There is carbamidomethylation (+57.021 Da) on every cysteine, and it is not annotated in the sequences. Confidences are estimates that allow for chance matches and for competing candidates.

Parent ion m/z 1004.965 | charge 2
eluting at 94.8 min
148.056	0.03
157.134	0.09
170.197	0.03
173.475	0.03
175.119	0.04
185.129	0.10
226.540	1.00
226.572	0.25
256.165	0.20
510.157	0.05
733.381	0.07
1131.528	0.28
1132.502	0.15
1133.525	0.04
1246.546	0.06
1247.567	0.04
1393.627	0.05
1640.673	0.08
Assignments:
157.134 a2
175.119 y1
185.129 b2
256.165 b3
733.381 y5
1131.528 y9
1246.546 y10
1393.627 y11
1640.673 y13
Plausible peptides: {"AIAICSFDPEGDWWVSR": "99%"}
Modified residues: only the fixed ones
Chemical formula: C91H129N23O27S
Explained intensity: 37%
Neutral mass: 2007.915 Da

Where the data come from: Origin (species): Fomitopsis pinicola. The proteins underwent trypsin digestion. Instrument: Orbitrap Exploris 480.